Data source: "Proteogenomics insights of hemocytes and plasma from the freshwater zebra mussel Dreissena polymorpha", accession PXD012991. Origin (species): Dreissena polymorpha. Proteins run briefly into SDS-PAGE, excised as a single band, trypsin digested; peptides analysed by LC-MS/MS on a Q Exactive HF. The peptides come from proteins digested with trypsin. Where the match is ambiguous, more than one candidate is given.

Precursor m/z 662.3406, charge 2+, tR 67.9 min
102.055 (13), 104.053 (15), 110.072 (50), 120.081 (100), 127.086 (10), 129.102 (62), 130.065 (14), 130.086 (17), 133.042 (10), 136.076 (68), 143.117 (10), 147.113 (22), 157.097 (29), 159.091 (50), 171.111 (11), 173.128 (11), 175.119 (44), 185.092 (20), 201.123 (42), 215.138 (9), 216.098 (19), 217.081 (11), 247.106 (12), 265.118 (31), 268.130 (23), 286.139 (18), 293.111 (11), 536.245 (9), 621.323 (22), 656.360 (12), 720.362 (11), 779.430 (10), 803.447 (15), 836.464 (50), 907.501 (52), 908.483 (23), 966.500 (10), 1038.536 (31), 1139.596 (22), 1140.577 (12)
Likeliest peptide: SPTMAGGLFSISR
ID confidence: confident, 99%
Modified residues: none
Molecular formula: C57H94N16O18S
Error: +1.0 ppm
Bonds covered: 6 of 12
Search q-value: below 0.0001
Precursor neutral mass: 1322.667 Da
Residues whose order the peaks leave open: S1-P2, G7-S12
Peak labels:
y1 175.12
y7 779.43
y8 836.46
y9 907.50
y10 1038.54
y11 1139.60
b2 185.09
b3 286.14
b3-H2O 268.13
a2 157.10
GL-CO internal 143.12
GL internal 171.11
SI-CO internal 173.13
SI internal 201.12
imm M 104.05
imm F 120.08